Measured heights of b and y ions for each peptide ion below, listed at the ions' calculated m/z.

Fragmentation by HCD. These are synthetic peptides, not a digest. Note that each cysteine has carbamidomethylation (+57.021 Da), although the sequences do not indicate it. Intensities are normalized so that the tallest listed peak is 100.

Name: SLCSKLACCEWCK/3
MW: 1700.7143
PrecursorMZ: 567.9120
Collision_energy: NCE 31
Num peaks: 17
147.1128 8 y1
201.1234 19 b2
307.1435 16 y2
361.1540 3 b3
471.6670 3 y6++
493.2228 12 y3
622.2654 6 y4
627.7750 10 y9++
671.2911 24 y10++
751.3064 100 y11++
760.4022 2 b7
782.2960 9 y5
807.8484 2 y12++
942.3267 12 y6
1013.3638 20 y7
1126.4479 13 y8
1254.5428 2 y9

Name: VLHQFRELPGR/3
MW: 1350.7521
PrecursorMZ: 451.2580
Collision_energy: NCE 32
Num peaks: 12
165.1002 1 y3++
175.1190 6 y1
213.1598 3 b2
329.1932 11 y3
350.2187 3 b3
364.2141 1 y6++
437.7483 12 y7++
442.2773 5 y4
501.7776 43 y8++
570.3071 100 y9++
571.3198 13 y5
626.8491 30 y10++

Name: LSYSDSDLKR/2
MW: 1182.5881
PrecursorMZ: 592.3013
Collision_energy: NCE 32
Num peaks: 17
175.1190 20 y1
201.1234 29 b2
303.2139 4 y2
364.1867 2 b3
367.1956 4 y6++
410.7116 19 y7++
416.2980 14 y3
451.2187 3 b4
492.2433 66 y8++
531.3250 6 y4
535.7593 53 y9++
566.2457 1 b5
618.3569 33 y5
733.3839 39 y6
820.4159 100 y7
983.4792 65 y8
1070.5112 44 y9

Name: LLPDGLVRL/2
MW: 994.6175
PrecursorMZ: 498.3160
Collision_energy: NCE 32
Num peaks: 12
132.1019 4 y1
227.1754 12 b2
288.2030 3 y2
385.2320 100 y7++
387.2714 8 y3
441.7740 5 y8++
500.3555 3 y4
557.3770 55 y5
672.4039 59 y6
769.4567 95 y7
864.5302 1 b8
882.5407 3 y8

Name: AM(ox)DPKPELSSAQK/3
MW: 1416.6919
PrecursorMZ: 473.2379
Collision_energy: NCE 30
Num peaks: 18
147.1128 10 y1
219.0798 16 b2
260.6399 1 y5++
275.1714 5 y2
334.1067 19 b3
346.2085 4 y3
430.2296 22 y8++
433.2405 11 y4
494.2771 14 y9++
520.2725 28 y5
542.8035 62 y10++
600.3170 13 y11++
633.3566 14 y6
673.8347 11 y12++
762.3992 7 y7
785.3498 5 b7
859.4520 100 y8
987.5469 2 y9

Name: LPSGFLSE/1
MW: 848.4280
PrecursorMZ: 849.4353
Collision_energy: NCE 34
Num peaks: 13
148.0604 2 y1
211.1441 15 b2
235.0925 10 y2
298.1761 9 b3
348.1765 7 y3
355.1976 16 b4
495.2449 2 y4
502.2660 100 b5
552.2664 2 y5
615.3501 51 b6
639.2985 2 y6
702.3821 12 b7
736.3512 48 y7

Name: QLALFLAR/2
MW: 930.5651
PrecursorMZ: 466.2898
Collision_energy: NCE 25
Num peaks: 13
175.1190 6 y1
242.1499 15 b2
246.1561 14 y2
253.6579 2 y4++
310.2000 7 y5++
313.1870 8 b3
345.7185 2 y6++
359.2401 37 y3
426.2711 1 b4
506.3085 100 y4
619.3926 37 y5
690.4297 85 y6
803.5138 6 y7

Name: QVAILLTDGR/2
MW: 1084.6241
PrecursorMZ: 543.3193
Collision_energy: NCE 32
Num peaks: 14
175.1190 5 y1
228.1343 20 b2
232.1404 49 y2
299.1714 20 b3
347.1674 7 y3
394.2372 11 y7++
412.2554 5 b4
448.2150 31 y4
525.3395 2 b5
561.2991 64 y5
674.3832 100 y6
787.4672 32 y7
858.5043 100 y8
957.5728 5 y9

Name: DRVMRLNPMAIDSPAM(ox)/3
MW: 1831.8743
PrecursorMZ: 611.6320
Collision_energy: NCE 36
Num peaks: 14
166.0532 89 y1
237.0903 15 y2
272.1353 2 b2
334.1431 34 y3
421.1751 3 y4
443.2398 5 b7++
491.7662 1 b8++
557.2864 7 b9++
592.8050 25 b10++
649.3470 23 b11++
706.8605 100 b12++
750.3765 42 b13++
798.9029 7 b14++
834.4214 15 b15++

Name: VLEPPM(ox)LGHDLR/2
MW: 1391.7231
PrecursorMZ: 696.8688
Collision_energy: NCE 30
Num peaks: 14
175.1190 4 y1
213.1598 25 b2
288.2030 34 y2
342.2024 3 b3
429.2185 3 y7++
477.7449 13 y8++
526.2713 100 y9++
590.7926 2 y10++
597.3104 7 y5
710.3944 5 y6
954.4825 12 y8
1051.5353 25 y9
1105.5347 2 b10
1180.5779 5 y10

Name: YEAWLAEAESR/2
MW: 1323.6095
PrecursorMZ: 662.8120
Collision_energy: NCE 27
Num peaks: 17
175.1190 2 y1
262.1510 10 y2
293.1132 71 b2
364.1503 53 b3
391.1936 5 y3
462.2307 17 y4
481.2405 3 y8++
516.7591 1 y9++
550.2296 13 b4
591.2733 26 y5
662.3104 100 y6
663.3137 34 b5
734.3508 2 b6
775.3945 73 y7
961.4738 33 y8
1032.5109 48 y9
1161.5535 4 y10

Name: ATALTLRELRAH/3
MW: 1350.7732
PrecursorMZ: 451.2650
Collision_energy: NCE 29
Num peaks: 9
156.0768 13 y1
173.0921 12 b2
447.7670 2 y7++
496.2990 2 y4
498.2909 17 y8++
554.8329 35 y9++
590.3515 100 y10++
625.3416 1 y5
640.8753 29 y11++